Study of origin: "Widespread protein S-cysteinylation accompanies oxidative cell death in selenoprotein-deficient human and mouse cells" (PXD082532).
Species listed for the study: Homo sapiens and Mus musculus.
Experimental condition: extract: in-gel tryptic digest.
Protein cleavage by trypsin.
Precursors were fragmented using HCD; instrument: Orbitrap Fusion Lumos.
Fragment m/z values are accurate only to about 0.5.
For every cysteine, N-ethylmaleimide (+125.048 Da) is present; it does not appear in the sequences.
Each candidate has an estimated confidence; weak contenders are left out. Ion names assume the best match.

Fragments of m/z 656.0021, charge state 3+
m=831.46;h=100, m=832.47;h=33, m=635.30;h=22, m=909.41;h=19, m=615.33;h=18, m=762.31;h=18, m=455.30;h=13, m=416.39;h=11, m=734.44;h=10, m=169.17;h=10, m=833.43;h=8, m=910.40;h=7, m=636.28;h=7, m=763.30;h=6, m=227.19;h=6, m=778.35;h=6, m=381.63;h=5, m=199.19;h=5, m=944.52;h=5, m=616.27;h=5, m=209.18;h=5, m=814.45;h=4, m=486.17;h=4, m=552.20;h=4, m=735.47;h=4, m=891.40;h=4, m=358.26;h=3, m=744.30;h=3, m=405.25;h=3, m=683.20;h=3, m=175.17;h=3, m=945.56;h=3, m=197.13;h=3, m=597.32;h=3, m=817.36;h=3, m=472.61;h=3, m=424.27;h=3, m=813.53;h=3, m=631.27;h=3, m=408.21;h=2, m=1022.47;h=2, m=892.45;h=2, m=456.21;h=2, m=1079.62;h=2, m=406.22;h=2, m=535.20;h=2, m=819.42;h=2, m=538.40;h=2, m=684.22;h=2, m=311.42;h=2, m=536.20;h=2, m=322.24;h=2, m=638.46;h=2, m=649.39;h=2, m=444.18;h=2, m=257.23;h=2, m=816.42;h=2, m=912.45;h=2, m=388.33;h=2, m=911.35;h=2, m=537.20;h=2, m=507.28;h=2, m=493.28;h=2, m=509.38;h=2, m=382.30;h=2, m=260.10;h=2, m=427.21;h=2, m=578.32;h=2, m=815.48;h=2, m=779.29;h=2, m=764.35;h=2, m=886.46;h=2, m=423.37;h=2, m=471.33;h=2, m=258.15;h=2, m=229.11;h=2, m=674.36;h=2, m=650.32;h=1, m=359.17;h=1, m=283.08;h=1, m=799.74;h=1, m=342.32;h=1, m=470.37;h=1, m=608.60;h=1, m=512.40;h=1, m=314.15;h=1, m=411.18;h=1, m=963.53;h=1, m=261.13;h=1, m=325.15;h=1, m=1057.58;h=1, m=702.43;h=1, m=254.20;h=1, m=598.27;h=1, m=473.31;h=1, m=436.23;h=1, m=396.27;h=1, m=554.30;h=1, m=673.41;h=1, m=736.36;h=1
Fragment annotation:
y1	175.17
a2	199.19
b2-H2O	209.18
b2	227.19
b3	358.26
y8(2+)	416.39
b7(2+)	455.30
b4	486.17
b5-H2O	597.32
b5-H2O isotope	598.27
b5	615.33
b5 isotope	616.27
y6	635.30
y6 isotope	636.28
y7	734.44
y7 isotope	735.47
b6-H2O	744.30
b6	762.31
b6 isotope	763.30
y8	831.46
y8 isotope	832.47
b7-H2O	891.40
b7	909.41
b7 isotope	910.40
y9	944.52
y9 isotope	945.56
b8	1022.47
Peptide matches:
1. [Acetyl]-LAMQEFM[Oxidation]ILPVGAANFR | very likely, 85%
PTMs: acetylation on the N-terminus and oxidation on M7; Elemental formula: C89H140N22O24S2; Intensity explained: 67%; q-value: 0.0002; Protein match: Alpha-enolase (ENO1, P06733); Position in protein: 163-179; Organism: Homo sapiens; Precursor neutral mass: 1964.984 Da; Order taken from the database: L1-A2, G12-F16